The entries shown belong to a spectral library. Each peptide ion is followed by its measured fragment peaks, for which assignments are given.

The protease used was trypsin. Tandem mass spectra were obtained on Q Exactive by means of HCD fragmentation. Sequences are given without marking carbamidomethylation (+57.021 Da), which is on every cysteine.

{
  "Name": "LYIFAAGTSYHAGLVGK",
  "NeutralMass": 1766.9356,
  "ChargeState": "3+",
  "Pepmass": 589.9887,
  "m_z": [129.102,130.065,130.086,136.076,143.081,143.118,147.113,159.092,173.128,175.119,183.113,185.128,185.165,186.124,187.108,187.144,191.118,197.128,199.180,200.139,201.123,204.134,207.113,215.139,219.113,219.149,233.165,235.108,244.092,244.165,249.160,261.160,277.154,288.203,290.150,303.202,332.197,379.209,390.239,466.255,473.308,536.283,544.346,545.288,571.803,580.806,609.298,616.325,617.269,629.304,681.403,688.303,689.859,844.467,858.405,886.443,929.447,931.501,957.476,1029.515,1032.550,1089.568,1160.605,1231.642],
  "int": [212,30,102,901,39,44,131,46,43,79,29,33,37,80,42,35,153,46,29,35,56,274,51,85,180,31,245,47,35,50,999,181,538,42,36,74,118,43,45,39,86,29,104,89,38,112,29,108,40,35,129,42,57,57,37,42,31,85,32,29,47,97,85,68],
  "label": ["y1-H2O","","y1-NH3","Imm-Y","internal AA","","y1","","","","","","","y2-H2O","y2-NH3","","internal FA-CO","","","","","y2","","","internal FA","","internal IF-CO","","","","a2","internal IF","b2","","internal FAA","y3","internal IFA","internal HAGL","b3","y9 2+","y5","y11-H2O 2+","y6","y11 2+","y12-H2O 2+","y12 2+","","y13 2+","","","y7","","y14 2+","y8","","","","y9","","","y10","y11","y12","y13"]
}
Est. probability: 99%

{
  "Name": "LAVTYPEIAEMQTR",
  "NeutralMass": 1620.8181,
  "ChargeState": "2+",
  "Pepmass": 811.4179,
  "m_z": [120.081,129.102,130.086,133.043,136.076,143.118,147.113,157.133,159.092,173.128,175.119,183.113,185.128,199.108,201.123,217.082,227.102,237.123,239.175,241.133,247.107,249.160,254.149,258.144,258.160,265.118,268.165,272.160,276.065,277.155,284.197,286.155,303.170,340.187,346.176,347.102,348.191,360.191,367.234,378.202,385.243,389.149,391.182,402.238,431.229,449.242,460.186,485.274,530.296,535.265,537.766,664.306,735.345,831.396,848.428,884.389,936.400,977.469,1049.481,1057.505,1074.524,1237.589,1272.572,1338.635],
  "int": [85,74,40,41,229,37,55,114,55,42,84,47,324,47,110,36,136,78,37,37,46,58,98,40,83,80,39,47,72,53,62,58,84,48,38,44,33,98,134,60,54,62,36,40,99,58,35,36,37,89,85,56,133,37,111,33,61,58,40,43,999,135,40,118],
  "label": ["","","","","Imm-Y","","","a2","","internal VT-CO","y1","internal VT-H2O","b2","internal PE-CO","internal VT","","internal PE","internal TY-CO","","","internal TY-H2O","","internal AVT-H2O","","","internal TY","","internal AVT","","","b3","","","internal PEI","","","","","b4-H2O","","b4","internal EMQ","","","","","internal AEMQ","","b5-H2O","y4","y9 2+","y5","y6","y7-NH3","y7","","","y8","","y9-NH3","y9","y10","","y11"]
}
Est. probability: 99%